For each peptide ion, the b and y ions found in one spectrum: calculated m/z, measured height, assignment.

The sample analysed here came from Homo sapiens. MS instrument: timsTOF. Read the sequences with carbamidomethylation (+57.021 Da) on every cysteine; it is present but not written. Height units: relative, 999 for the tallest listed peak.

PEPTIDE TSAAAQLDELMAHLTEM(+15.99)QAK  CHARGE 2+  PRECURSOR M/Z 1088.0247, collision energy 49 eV
836.418 460 y7
887.411 599 b9
973.477 569 y8
1044.514 999 y9
1532.708 649 y13

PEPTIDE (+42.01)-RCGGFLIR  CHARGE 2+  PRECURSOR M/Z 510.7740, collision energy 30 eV
288.203 142 y2
401.287 171 y3
473.193 116 b4
548.355 999 y4
605.377 43 y5
620.261 115 b5
846.429 106 b7

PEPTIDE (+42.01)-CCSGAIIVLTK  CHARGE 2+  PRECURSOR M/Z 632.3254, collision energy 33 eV
248.160 795 y2
361.245 760 y3
450.111 802 b3
460.313 457 y4
507.133 359 b4
573.397 999 y5
578.170 725 b5
686.481 359 y6
691.254 542 b6
757.518 908 y7
804.338 246 b7
814.540 422 y8
901.572 859 y9
903.406 274 b8
1061.602 310 y10

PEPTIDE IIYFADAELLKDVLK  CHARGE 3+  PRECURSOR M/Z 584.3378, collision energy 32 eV
260.197 497 y2
359.265 174 y3
474.292 624 y4
479.303 628 y8²⁺
514.821 403 y9²⁺
572.335 530 y10²⁺
602.387 469 y5
607.853 624 y11²⁺
608.344 450 b5
681.387 413 y12²⁺
715.471 141 y6
762.919 999 y13²⁺
819.461 352 y14²⁺
828.555 385 y7
957.598 314 y8
1028.635 389 y9
1143.662 206 y10
1214.699 206 y11

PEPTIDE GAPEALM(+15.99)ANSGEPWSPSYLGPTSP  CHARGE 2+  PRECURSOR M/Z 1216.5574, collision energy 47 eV
401.203 779 y4
458.225 999 y5
757.355 889 b8
918.457 923 y9
1144.494 347 b12
1474.685 330 y14

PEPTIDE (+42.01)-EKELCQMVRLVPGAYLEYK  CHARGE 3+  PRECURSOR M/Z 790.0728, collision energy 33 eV
300.155 155 b2
439.219 611 y3
542.282 310 b4
552.303 781 y4
608.794 507 b9²⁺
654.869 264 y11²⁺
665.336 316 b10²⁺
702.313 238 b5
714.871 388 b11²⁺
715.366 575 y5
827.426 999 b14²⁺
830.371 368 b6
908.958 331 b15²⁺
940.477 305 y8
965.500 290 b16²⁺
1039.546 171 y9
1152.630 140 y10
1216.581 228 b9
1329.665 166 b10

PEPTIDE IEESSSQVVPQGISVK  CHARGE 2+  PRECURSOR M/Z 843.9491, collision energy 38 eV
243.134 342 b2
333.213 182 y3
372.177 347 b3
446.297 256 y4
459.209 187 b4
503.319 310 y5
546.241 342 b5
631.377 214 y6
633.273 278 b6
728.430 868 y7
761.331 190 b7
827.499 387 y8
860.400 481 b8
926.567 259 y9
959.468 999 b9
1054.625 155 y10
1056.521 102 b10
1141.658 219 y11
1184.579 139 b11
1228.690 166 y12
1241.601 179 b12
1315.722 155 y13
1354.685 171 b13
1441.717 118 b14
1444.764 192 y14

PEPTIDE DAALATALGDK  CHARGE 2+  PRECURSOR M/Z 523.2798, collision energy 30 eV
258.108 271 b3
262.140 123 y2
319.161 101 y3
371.193 306 b4
432.245 234 y4
442.230 44 b5
503.282 291 y5
543.277 106 b6
604.330 333 y6
614.314 83 b7
675.367 999 y7
788.451 456 y8
859.488 259 y9
899.447 82 b10